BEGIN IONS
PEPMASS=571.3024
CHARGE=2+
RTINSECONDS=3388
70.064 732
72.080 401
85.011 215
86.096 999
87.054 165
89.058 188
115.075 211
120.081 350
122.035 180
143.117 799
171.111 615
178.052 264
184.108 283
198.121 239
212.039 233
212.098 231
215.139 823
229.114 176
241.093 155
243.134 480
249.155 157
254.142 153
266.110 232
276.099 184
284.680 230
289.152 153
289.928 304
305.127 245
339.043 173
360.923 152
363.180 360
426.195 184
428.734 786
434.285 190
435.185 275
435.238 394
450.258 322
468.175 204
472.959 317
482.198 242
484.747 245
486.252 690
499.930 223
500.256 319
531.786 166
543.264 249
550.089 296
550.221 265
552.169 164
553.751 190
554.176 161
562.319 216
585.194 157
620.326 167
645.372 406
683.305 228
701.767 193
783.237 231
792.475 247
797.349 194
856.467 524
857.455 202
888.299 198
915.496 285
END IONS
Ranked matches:
  GLDPNPLLM[Oxidation]R (prob. 0.90)
Precursor mass error: -5.1 ppm; Intensity explained: 33%; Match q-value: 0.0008; From protein: ABC transporter substrate-binding protein (oppA, I3R5P9); Measured neutral mass: 1140.590 Da
Fragment annotation: y3 (435.238); y5 (645.372); y7 (856.467); y7^2+ (428.734); y8^2+ (486.252); b2 (171.111); y2-NH3 (305.127); a2 (143.117); imm(P) (70.064); imm(L/I) (86.096); imm(N) (87.054)

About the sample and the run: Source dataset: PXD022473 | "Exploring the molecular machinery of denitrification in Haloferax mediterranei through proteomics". Sample source (organism): Haloferax mediterranei ATCC 33500. enzyme=trypsin. Precursor fragmentation: CID.